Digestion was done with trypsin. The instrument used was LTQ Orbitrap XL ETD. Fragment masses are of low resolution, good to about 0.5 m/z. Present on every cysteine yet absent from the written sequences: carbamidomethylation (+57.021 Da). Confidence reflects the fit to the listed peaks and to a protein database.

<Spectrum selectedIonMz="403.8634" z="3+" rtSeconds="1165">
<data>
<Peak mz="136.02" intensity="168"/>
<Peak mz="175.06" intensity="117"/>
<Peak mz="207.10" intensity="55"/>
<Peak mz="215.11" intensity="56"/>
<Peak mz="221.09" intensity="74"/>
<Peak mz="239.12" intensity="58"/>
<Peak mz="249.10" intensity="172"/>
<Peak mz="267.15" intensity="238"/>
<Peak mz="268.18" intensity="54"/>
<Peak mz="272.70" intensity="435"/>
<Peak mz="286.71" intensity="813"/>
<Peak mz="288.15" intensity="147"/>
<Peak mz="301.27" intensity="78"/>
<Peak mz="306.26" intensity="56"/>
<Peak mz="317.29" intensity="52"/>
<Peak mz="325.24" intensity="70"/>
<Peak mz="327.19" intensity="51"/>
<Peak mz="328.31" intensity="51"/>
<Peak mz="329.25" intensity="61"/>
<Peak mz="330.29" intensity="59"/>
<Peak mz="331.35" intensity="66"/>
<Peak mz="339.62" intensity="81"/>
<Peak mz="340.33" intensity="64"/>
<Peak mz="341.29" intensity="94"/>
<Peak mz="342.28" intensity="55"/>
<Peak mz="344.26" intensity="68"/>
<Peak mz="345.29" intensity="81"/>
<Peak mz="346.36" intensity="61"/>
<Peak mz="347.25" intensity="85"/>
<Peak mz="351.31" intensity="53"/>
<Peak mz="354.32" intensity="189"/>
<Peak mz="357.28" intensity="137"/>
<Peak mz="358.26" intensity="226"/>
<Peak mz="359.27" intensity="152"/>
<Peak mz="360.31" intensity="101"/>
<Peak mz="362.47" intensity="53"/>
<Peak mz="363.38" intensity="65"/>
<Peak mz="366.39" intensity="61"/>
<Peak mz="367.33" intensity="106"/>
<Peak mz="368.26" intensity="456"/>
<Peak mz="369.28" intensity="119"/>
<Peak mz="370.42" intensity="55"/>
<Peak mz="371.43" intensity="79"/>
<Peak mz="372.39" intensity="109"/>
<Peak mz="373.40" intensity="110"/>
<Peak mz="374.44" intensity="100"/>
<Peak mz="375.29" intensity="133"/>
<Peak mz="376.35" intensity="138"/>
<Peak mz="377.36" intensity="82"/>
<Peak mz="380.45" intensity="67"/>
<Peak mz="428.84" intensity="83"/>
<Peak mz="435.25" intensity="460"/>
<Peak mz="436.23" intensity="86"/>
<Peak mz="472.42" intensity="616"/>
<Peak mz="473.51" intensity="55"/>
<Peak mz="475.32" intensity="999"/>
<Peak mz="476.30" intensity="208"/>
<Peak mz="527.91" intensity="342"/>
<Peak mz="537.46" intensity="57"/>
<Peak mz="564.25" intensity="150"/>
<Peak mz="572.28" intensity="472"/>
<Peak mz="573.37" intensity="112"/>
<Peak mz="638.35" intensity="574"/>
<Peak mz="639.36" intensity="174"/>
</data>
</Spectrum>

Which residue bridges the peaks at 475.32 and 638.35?
A difference of 163.03 is observed; it matches tyrosine (Y), residue mass 163.06.

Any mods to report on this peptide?
Negative.

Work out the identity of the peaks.
136.02 Y immonium, 175.06 y1, 239.12 a2, 249.10 b2-H2O, 267.15 b2, 286.71 b5^2, 329.25 y3-H2O, 347.25 y3, 368.26 b6^2, 435.25 b4, 436.23 b4 M+1, 472.42 y9^2, 475.32 y5, 476.30 y5 M+1, 572.28 b5, 573.37 b5 M+1, 638.35 y6, 639.36 y6 M+1

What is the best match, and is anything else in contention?
* HEPAHYAGTAR, probability 0.99